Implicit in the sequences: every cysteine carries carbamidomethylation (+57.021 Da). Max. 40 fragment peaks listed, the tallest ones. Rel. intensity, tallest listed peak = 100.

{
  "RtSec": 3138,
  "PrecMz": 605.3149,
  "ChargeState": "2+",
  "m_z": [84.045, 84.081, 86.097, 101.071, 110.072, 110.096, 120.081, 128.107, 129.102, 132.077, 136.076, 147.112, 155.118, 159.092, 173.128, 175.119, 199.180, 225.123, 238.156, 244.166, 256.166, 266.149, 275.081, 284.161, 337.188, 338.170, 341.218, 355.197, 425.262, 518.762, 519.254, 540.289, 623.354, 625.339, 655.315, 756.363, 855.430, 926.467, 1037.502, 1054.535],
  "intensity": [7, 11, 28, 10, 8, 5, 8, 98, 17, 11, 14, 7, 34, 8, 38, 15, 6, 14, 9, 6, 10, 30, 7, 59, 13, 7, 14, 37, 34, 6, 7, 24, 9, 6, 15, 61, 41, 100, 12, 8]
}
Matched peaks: 84.045 (Q-NH3 immonium), 86.097 (L/I immonium), 101.071 (Q immonium), 110.072 (H immonium), 128.107 (a1), 175.119 (y1), 256.166 (a2), 266.149 (b2-H2O), 284.161 (b2), 337.188 (b3-H2O), 338.170 (b3-NH3), 355.197 (b3), 425.262 (y3), 518.762 (y9-H2O++), 519.254 (y9-NH3++), 540.289 (y4), 655.315 (y5), 756.363 (y6), 855.430 (y7), 926.467 (y8), 1037.502 (y9-NH3), 1054.535 (y9)
Peptide candidates:
#1 [Acetyl]-LQAVTDDHIR | 85%
Modifications: acetylation on the N-terminus | Molecular formula: C51H84N16O18 | Monoisotopic mass: 1208.6150 Da | Precursor mass error: +0.2 ppm | Bond coverage: 8 of 9 | Organism: Homo sapiens | Observed mass: 1208.615 Da

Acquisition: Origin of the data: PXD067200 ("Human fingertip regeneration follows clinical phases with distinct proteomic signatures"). The sample comes from Homo sapiens. Experimental condition: material: wound fluid; clinical group: fingertip amputation wound; treatment: silicone finger cap. For digestion, trypsin was used. Instrument = Q Exactive HF.